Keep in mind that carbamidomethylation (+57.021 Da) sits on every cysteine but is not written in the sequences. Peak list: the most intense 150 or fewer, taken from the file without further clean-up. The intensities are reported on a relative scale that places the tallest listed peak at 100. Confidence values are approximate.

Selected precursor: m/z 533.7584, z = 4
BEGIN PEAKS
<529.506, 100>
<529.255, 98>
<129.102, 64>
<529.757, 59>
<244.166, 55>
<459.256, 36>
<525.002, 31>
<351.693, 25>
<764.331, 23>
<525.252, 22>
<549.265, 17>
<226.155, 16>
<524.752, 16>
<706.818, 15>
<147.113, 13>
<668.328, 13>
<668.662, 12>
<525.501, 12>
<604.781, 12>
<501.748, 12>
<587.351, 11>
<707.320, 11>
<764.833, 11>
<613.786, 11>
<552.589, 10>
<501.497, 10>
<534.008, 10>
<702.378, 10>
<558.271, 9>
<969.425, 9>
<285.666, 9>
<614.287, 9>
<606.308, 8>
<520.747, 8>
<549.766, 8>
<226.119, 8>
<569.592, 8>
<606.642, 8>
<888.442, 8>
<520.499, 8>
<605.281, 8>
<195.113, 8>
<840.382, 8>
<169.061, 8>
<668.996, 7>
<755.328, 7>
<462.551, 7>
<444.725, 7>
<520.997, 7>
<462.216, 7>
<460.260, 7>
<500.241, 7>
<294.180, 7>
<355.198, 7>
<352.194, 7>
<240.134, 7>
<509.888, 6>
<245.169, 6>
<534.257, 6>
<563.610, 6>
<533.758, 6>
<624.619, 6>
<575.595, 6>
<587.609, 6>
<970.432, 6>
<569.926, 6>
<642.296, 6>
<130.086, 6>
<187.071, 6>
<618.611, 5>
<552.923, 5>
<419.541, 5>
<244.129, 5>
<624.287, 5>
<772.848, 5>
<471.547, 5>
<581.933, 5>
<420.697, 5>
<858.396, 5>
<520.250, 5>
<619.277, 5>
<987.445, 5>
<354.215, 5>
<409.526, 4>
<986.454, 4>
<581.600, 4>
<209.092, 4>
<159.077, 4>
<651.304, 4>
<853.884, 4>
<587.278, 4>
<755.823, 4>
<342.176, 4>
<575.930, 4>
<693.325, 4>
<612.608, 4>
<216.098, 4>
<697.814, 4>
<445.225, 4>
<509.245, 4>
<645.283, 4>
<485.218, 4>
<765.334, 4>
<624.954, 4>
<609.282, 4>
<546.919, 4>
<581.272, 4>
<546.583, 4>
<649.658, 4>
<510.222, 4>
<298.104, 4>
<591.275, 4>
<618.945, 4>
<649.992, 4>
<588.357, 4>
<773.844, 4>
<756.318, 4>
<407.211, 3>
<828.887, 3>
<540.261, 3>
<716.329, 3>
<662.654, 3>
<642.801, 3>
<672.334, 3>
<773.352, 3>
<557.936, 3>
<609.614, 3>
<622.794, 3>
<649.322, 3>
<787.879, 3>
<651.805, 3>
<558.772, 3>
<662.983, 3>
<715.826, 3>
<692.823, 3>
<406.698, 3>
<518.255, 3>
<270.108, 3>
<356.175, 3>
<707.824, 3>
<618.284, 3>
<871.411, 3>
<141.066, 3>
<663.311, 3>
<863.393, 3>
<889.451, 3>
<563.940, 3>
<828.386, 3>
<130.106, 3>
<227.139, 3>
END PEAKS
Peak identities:
m/z 147.113: y1 +K
m/z 244.166: y2 +P
m/z 459.256: y4 +SQ
m/z 587.351: y5 +K
m/z 294.180: y5^2
m/z 702.378: y6 +D
m/z 351.693: y6^2
m/z 888.442: y8 +GE
m/z 444.725: y8^2
m/z 509.245: y9^2 +E
m/z 563.610: y14^3
m/z 606.308: y15^3 +K
m/z 649.322: y16^3 +E
m/z 668.328: y17^3 +G
m/z 501.497: y17^4
m/z 187.071: b2 +EG
m/z 858.396: b7
m/z 987.445: b8 +E
m/z 558.271: b9^2 +K
m/z 622.794: b10^2 +E
m/z 651.304: b11^2 +G
m/z 715.826: b12^2 +E
m/z 587.609: b15^3 +DKS
m/z 129.102: y1-18
m/z 130.086: y1-17
m/z 226.155: y2-18
m/z 227.139: y2-17
m/z 354.215: y3-18
m/z 355.198: y3-17
m/z 285.666: y5-17^2
m/z 407.211: y7-18^2
m/z 871.411: y8-17
m/z 500.241: y9-18^2
m/z 693.325: y12-18^2
m/z 169.061: b2-18
m/z 298.104: b3-18
m/z 356.175: b6-18^2
m/z 840.382: b7-18
m/z 420.697: b7-18^2
m/z 969.425: b8-18
m/z 485.218: b8-18^2
m/z 549.265: b9-18^2
m/z 613.786: b10-18^2
m/z 642.296: b11-18^2
m/z 706.818: b12-18^2
m/z 764.331: b13-18^2
m/z 828.386: b14-18^2
m/z 159.077: a2
m/z 529.255: precursor-18^4
m/z 529.506: precursor-17^4
m/z 533.758: precursor^4
m/z 216.098: int(SQ)
m/z 226.119: int(QP)
m/z 244.129: int(DK)
m/z 130.106: y1-18 M+1
m/z 245.169: y2 M+1
m/z 352.194: y6^2 M+1
m/z 445.225: y8^2 M+1
m/z 460.260: y4 M+1
m/z 501.748: y17^4 M+1
m/z 529.757: precursor-17^4 M+1
m/z 534.008: precursor^4 M+1
m/z 534.257: precursor^4 M+2
m/z 549.766: b9-18^2 M+1
m/z 558.772: b9^2 M+1
m/z 563.940: y14^3 M+1
m/z 588.357: y5 M+1
m/z 606.642: y15^3 M+1
m/z 614.287: b10-18^2 M+1
m/z 642.801: b11-18^2 M+1
m/z 649.658: y16^3 M+1
m/z 649.992: y16^3 M+2
m/z 651.805: b11^2 M+1
m/z 668.662: y17^3 M+1
m/z 668.996: y17^3 M+2
m/z 707.320: b12-18^2 M+1
m/z 707.824: b12-18^2 M+2
m/z 716.329: b12^2 M+1
m/z 764.833: b13-18^2 M+1
m/z 765.334: b13-18^2 M+2
m/z 828.887: b14-18^2 M+1
m/z 889.451: y8 M+1
m/z 970.432: b8-18 M+1
Interpretation: EGEKREEEKEGEDKSQPK, 99%
Modified residues: none | Chemical formula: C86H142N26O37 | Explained intensity: 71% | Bonds covered: 15 of 17 | Residues the ladder does not order: R5-E7

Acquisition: Biological source: Homo sapiens. Sample details: clinical group: histologically normal; time: fetal; material: gut; extract: basic reversed-phase peptide fractionation; method: basic reversed-phase fractionation, LTQ Orbitrap Elite; fraction: 18. Enzyme used for proteolysis: trypsin. Tandem mass spectra were obtained by HCD.